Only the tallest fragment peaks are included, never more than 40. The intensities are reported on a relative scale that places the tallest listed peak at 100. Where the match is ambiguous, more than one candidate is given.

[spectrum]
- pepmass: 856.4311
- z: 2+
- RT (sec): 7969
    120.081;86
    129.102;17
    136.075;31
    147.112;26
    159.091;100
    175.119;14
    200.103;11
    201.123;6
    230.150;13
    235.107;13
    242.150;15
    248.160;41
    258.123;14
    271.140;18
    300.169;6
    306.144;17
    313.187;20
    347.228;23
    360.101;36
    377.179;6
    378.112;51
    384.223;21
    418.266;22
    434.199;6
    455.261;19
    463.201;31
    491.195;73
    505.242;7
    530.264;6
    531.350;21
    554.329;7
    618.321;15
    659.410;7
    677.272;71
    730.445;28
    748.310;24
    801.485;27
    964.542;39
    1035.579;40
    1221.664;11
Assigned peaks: 147.112 is y1 +K, 248.160 is y2 +T, 347.228 is y3 +V, 418.266 is y4 +A, 531.350 is y5 +L, 659.410 is y6 +Q, 730.445 is y7 +A, 801.485 is y8 +A, 964.542 is y9 +Y, 1035.579 is y10 +A, 1221.664 is y11 +W, 378.112 is b3 +C(pyrocam)SF, 491.195 is b4 +L, 677.272 is b5 +W, 748.310 is b6 +A, 129.102 is y1-H2O, 230.150 is y2-H2O, 360.101 is b3-H2O, 463.201 is a4, 200.103 is int. AQ, 201.123 is int. VT, 235.107 is int. SF, 242.150 is int. QL, 258.123 is int. WA, 271.140 is int. AAQ, 300.169 is int. LW, 306.144 is int. AYA, 313.187 is int. AQL, 377.179 is int. AYAA, 384.223 is int. AAQL, 434.199 is int. YAAQ, 120.081 is F immonium, 136.075 is Y immonium, 159.091 is W immonium
Proposed peptides:
- C(pyrocam)SFLWAYAAQLAVTK (fair, 70%)

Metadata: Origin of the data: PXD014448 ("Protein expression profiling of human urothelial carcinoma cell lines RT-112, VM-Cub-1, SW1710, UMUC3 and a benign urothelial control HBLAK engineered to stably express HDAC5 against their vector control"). Species of origin: Homo sapiens. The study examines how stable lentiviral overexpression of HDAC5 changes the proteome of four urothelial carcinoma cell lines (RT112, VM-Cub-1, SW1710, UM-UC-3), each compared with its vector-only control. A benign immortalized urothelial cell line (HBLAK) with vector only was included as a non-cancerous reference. Cleaved with trypsin. Instrument: Q Exactive (fragmentation by HCD).